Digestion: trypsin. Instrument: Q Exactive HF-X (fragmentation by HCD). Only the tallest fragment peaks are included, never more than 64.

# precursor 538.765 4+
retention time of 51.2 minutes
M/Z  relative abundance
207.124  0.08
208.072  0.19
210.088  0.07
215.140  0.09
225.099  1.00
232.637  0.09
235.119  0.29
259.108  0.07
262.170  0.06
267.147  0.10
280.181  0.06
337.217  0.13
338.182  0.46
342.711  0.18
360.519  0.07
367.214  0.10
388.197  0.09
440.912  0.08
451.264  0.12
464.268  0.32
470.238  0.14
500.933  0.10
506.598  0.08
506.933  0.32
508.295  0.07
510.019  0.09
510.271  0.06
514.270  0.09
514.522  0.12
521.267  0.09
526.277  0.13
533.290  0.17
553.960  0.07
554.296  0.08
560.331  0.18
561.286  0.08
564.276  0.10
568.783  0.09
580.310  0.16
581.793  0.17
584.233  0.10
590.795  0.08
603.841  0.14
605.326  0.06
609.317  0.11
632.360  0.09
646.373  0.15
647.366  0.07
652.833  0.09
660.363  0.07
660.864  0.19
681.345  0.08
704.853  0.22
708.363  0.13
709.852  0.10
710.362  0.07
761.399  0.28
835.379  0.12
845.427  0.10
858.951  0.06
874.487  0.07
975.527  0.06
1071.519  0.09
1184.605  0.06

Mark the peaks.
280.181 = y2; 367.214 = y3; 464.268 = y4; 232.637 = y4^2; 225.099 = b2; 338.182 = b3; 451.264 = b4; 580.310 = b5; 708.363 = b6; 845.427 = b7; 360.519 = b9^3; 590.795 = b10^2; 704.853 = b12^2; 470.238 = b12^3; 761.399 = b13^2; 262.170 = y2-H2O; 533.290 = y5-H3PO4; 267.147 = y5-H3PO4^2; 646.373 = y6-H3PO4; 874.487 = y8-H3PO4; 975.527 = y9-H3PO4; 605.326 = y11-H3PO4^2; 858.951 = y15-H3PO4^2; 581.793 = b10-H2O^2; 514.270 = prec-H3PO4^4; 207.124 = int HP-CO; 215.140 = int TL; 235.119 = int HP; 564.276 = int PHTLD; 514.522 = prec-H3PO4^4+i

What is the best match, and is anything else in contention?
* SHILEQHPHTLDLS[+79.9663]PSEK[+4.0251] | very high

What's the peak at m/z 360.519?
m/z: 360.519 | Ion: b9^3 | Description: the first 9 residues (SHILEQHPH), charge 3+

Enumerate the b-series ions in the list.
b2, b3, b4, b5, b6, b7, b9, b10, b12 and b13.

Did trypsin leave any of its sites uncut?
None.